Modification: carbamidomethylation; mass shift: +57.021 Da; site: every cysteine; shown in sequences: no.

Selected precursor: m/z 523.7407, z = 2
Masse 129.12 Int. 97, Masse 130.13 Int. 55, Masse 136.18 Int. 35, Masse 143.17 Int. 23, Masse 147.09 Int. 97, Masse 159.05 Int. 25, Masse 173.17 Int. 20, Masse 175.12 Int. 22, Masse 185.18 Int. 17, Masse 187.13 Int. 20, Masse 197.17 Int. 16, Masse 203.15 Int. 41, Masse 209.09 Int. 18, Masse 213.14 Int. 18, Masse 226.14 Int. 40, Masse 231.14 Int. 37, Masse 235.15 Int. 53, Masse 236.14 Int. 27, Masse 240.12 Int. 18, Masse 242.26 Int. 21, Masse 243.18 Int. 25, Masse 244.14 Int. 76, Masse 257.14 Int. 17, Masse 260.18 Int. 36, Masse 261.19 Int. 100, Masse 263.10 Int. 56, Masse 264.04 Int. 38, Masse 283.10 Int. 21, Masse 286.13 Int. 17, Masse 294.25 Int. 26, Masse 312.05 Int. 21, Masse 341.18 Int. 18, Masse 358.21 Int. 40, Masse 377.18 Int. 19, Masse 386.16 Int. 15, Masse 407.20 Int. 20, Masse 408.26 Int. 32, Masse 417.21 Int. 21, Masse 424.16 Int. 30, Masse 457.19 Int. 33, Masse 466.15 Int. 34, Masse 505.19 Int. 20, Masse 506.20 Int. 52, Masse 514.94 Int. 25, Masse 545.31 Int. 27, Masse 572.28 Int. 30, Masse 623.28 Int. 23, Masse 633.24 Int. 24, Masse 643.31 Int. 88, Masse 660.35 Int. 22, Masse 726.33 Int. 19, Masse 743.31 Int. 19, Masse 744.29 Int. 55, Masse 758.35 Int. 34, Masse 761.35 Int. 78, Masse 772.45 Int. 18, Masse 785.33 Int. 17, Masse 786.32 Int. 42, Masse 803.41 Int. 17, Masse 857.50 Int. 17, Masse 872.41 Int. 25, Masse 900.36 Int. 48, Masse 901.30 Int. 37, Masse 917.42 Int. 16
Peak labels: 129.12 is y1-H2O | 136.18 is Y immonium | 147.09 is y1 | 173.17 is b2 | 243.18 is y2-H2O | 261.19 is y2 | 286.13 is b3 | 407.20 is y3-NH3 | 424.16 is y3 | 466.15 is y8^2 | 506.20 is b5-H2O | 514.94 is p-H2O^2 | 623.28 is b6 | 660.35 is y5 | 743.31 is y6-H2O | 761.35 is y6 | 786.32 is b7 | 872.41 is a8 | 900.36 is b8
Suggested sequence: DGLTDVYNK with a sodium ion in place of a proton (+21.982 Da) (unlocalised), strong
Observed mass: 1045.467 Da

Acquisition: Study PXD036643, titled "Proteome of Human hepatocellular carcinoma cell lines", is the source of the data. The biological material was derived from Homo sapiens. Conditions of this sample: run type: fraction series; strain: HCCLM3; material: cultured cells; health: hepatocellular carcinoma; medium: DMEM with 10% fetal bovine serum; extract: whole-cell lysate tryptic peptides, high-pH reversed-phase fractionated; fraction: 1. Peptides were produced with trypsin as the protease. Instrument: Q Exactive HF; fragmentation: HCD. Fragment masses are of low resolution, good to about 0.5 m/z.